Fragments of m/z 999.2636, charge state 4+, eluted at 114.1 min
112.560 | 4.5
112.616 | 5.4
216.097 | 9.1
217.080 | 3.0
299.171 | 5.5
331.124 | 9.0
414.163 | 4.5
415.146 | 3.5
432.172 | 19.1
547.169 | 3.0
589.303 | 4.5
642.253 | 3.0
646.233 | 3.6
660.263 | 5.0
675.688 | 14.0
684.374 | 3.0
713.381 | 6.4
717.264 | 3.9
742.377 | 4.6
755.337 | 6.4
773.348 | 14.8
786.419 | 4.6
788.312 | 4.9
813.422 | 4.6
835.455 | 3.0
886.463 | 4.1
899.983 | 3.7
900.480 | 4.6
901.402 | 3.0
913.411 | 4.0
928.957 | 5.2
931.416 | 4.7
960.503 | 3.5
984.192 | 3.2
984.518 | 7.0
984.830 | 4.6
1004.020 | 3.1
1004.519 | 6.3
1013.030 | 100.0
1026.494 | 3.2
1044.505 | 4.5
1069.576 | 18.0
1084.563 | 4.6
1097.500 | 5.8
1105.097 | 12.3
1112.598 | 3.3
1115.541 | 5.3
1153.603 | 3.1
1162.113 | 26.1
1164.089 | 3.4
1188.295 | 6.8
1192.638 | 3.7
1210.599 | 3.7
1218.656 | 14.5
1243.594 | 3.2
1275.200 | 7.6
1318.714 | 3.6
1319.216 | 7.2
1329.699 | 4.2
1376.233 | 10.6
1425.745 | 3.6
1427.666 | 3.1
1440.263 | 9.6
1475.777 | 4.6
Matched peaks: 589.303 y(5), 1192.638 y(10), 1329.699 y(11) +H, 835.455 y(14)^2 +VIQ, 899.983 y(15)^2 +E, 1013.030 y(17)^2 +PE, 675.688 y(17)^3, 1069.576 y(18)^2 +L, 713.381 y(18)^3, 1105.097 y(19)^2 +A, 1162.113 y(20)^2 +N, 1218.656 y(21)^2 +L, 1275.200 y(22)^2 +L, 1318.714 y(23)^2 +S, 1376.233 y(24)^2 +N[Deamidated], 1440.263 y(26)^2 +GA, 960.503 y(26)^3, 1475.777 y(27)^2 +A, 984.192 y(27)^3, 1188.295 y(33)^3, 216.097 b(2) +TN, 331.124 b(3) +D, 432.172 b(4) +T, 660.263 b(6) +PM, 773.348 b(7) +I, 931.416 b(9) +GT, 1044.505 b(10) +L, 1115.541 b(11) +A, 1243.594 b(13) +GA, 1004.020 y(17)-H2O^2, 1004.519 y(17)-NH3^2, 1153.603 y(20)-NH3^2, 414.163 b(4)-H2O, 415.146 b(4)-NH3, 642.253 b(6)-H2O, 755.337 b(7)-H2O, 913.411 b(9)-H2O, 1026.494 b(10)-H2O, 1427.666 b(15)-H2O, 217.080 internal-DT, 299.171 internal-LNA, 900.480 y(15)^2 isotope, 984.518 y(27)^3 isotope, 1319.216 y(23)^2 isotope
Candidate sequences:
#1 TNDTPMIGTLAGAN[Deamidated]SLLNALPEEVIQHTFNLKSQQAR - 0.95
Calculated monoisotopic mass: 3993.0266 Da
Mass error: -0.3 ppm
Backbone bonds with an ion: 21 of 36
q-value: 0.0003
Residues the ladder does not order: T1-N2, P5-M6, G8-T9, G12-A13, P21-E22, V24-Q26, T28-K32, S33-R37

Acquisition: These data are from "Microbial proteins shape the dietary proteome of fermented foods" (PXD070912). Sample details: material: tempeh; extract: SDS lysate, S-Trap tryptic peptides. Cleavage enzyme: trypsin. Fragmentation by HCD; spectra measured on Orbitrap Exploris 480.